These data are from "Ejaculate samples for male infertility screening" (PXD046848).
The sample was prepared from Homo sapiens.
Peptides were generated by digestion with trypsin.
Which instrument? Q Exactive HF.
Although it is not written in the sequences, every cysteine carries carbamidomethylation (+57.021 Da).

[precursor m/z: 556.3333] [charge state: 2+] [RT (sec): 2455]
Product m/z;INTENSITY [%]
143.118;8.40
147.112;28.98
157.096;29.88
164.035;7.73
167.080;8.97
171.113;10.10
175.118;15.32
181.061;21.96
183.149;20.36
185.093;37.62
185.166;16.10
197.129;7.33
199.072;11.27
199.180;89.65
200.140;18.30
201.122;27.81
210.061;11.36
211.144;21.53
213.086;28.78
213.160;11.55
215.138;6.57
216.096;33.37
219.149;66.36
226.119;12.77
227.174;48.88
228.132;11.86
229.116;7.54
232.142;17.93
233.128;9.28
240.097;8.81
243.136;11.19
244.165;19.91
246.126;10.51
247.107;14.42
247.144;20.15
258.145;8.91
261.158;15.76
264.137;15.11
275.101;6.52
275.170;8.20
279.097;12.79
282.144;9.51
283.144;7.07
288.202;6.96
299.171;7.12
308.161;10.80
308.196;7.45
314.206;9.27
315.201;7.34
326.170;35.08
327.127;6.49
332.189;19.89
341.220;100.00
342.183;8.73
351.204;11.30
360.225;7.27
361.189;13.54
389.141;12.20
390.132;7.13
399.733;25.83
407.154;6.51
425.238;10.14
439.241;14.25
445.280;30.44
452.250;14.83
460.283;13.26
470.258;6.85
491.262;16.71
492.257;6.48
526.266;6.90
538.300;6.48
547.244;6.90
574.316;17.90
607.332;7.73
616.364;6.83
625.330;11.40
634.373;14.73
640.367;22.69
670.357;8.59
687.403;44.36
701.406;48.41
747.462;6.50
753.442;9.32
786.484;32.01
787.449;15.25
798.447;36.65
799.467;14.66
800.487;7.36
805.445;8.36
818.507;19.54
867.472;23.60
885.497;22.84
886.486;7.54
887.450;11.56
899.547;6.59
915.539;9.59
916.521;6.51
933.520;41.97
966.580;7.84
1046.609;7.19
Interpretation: LLSPPIMVNK (confidence 99%)
Chemical formula: C51H90N12O13S; Intensity explained: 24%; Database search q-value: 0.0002; Protein: IQ domain-containing protein N (IQCN, Q9H0B3); Taxon: Homo sapiens; Order taken from the database: P5-I6
Ions assigned:
a2 199.180
b2 227.174
y6 701.406
y7 798.447
y1 147.112
y7^2 399.733
y8-H2O 867.472
y8 885.497
y4 491.262
y2 261.158
y6^2 351.204
int. SPP 282.144
b3 314.206
int. PIM 342.183
int. PPI 308.196
y3 360.225
Another precursor seems to contribute: FVNLGIEPPK (2+, m/z 557.32): y2 244.165, b2 247.144, y3 341.220, b3 361.189, y4 470.258, y6 640.367